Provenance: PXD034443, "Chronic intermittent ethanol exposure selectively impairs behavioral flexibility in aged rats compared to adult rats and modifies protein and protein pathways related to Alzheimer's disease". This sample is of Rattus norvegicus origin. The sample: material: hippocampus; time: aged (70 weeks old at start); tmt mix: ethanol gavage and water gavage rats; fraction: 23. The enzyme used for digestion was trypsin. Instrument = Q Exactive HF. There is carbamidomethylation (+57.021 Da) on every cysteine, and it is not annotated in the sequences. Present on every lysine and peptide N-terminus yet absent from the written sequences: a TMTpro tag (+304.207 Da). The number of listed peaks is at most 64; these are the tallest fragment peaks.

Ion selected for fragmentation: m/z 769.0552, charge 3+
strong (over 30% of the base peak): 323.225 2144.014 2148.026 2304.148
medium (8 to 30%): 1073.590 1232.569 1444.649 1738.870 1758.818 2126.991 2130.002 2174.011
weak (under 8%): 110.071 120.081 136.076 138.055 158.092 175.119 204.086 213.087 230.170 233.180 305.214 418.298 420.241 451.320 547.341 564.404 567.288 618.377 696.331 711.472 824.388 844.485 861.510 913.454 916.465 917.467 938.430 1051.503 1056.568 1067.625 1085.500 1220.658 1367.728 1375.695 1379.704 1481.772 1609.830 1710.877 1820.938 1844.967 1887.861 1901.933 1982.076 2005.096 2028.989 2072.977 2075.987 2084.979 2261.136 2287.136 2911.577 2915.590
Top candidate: LEASRPDFFNQEYQTR (0.99)
PTMs: only the fixed ones | Chemical formula: C96[13C]7H154N26[15N]2O32 | Calculated mass: 2304.1459 Da | Mass error: -0.9 ppm | Bond coverage: 12 of 15 | Residues the ladder does not order: S4-R5, P6-D7, Q14-T15
Fragment annotation: 1232.57 (y9) | 1073.59 (b7) | 1444.65 (y11) | 1738.87 (b12) | 1758.82 (y14) | 175.12 (y1) | 567.29 (y4) | 120.08 (imm F) | 136.08 (imm Y) | 938.43 (y7) | 1481.77 (b10) | 844.49 (b5-17) | 1609.83 (b11) | 1085.50 (y8) | 547.34 (b2) | 861.51 (b5) | 1901.93 (b13) | 1887.86 (y15) | 305.21 (tag ion) | 1367.73 (b9) | 1710.88 (a12) | 824.39 (y6) | 618.38 (b3) | 696.33 (y5) | 1220.66 (b8) | 418.30 (b1) | 1056.57 (b7-17) | 158.09 (y1-17)